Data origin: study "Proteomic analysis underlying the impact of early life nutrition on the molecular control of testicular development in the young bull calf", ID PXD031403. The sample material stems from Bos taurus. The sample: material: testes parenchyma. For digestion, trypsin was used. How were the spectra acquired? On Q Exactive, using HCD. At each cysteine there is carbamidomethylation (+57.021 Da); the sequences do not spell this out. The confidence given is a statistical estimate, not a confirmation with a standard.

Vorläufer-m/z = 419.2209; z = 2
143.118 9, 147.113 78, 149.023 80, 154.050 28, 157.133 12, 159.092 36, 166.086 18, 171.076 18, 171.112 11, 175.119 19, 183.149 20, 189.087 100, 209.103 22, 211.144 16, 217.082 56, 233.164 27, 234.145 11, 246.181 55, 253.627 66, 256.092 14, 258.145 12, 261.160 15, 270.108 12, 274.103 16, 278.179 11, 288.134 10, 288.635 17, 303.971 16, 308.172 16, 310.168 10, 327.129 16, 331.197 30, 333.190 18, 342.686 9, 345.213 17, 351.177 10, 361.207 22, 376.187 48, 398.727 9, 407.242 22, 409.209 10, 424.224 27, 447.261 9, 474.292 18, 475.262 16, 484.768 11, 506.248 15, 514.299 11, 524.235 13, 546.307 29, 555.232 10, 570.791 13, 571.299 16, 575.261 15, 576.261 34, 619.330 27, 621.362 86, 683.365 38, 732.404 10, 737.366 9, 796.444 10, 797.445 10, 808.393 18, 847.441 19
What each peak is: 147.113 is y1 +K; 246.181 is y2 +V; 361.207 is y3 +D; 474.292 is y4 +L; 621.362 is y5 +F; 217.082 is b2 +SE; 189.087 is a2; 376.187 is FLD internal
Interpretation: SEFLDVK - 0.99
Elemental formula: C38H60N8O13; Theoretical neutral mass: 836.4280 Da; Mass error: -0.9 ppm; Share of listed intensity explained: 31%; Backbone bonds with an ion: 5 of 6; Protein match: Signal peptide peptidase like 2A (SPPL2A, A0A3Q1M238); Protein's organism: Bos taurus; Neutral mass: 836.427 Da